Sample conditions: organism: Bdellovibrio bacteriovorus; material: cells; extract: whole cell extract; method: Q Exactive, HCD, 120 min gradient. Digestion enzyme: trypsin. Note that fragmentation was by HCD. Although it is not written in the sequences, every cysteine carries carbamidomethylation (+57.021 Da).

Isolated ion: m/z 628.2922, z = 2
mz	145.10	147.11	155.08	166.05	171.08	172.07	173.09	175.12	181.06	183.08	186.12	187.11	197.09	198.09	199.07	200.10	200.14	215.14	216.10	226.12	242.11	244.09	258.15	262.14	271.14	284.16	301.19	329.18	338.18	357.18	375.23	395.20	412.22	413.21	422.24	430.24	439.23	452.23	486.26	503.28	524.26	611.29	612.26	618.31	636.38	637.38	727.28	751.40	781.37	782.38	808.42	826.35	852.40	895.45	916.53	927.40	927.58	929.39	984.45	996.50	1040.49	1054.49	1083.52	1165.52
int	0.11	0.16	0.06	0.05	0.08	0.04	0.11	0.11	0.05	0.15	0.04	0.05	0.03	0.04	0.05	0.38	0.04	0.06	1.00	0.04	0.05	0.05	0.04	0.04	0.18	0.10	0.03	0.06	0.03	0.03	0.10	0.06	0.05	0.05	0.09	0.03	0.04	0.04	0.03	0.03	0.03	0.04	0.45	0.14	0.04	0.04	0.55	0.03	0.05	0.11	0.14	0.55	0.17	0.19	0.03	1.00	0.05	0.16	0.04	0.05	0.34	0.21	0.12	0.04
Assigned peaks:
ion	m/z
y1 +R	175.12
y2 +Y	338.18
y4 +GG	452.23
y5 +C	612.26
y6 +D	727.28
y7 +V	826.35
y8 +T	927.40
y9 +I	1040.49
b2 +TN	216.10
b3 +I	329.18
b2-18	198.09
b2-17	199.07
b4-18	412.22
b4-17	413.21
a3	301.19
internal IT	215.14
Candidate: TNITVDCGGYR [99%]
Formula: C51H82N16O19S | Calculated monoisotopic mass: 1254.5663 Da | Error: +2.8 ppm | Precursor neutral mass: 1254.570 Da | Order not fixed by the main ion series: T1-N2
Likely also present: ATSTSGDTLFQK (2+), giving y1 147.11, b2 173.09, y3 422.24, y6 751.40, y7 808.42, y8 895.45, y9 996.50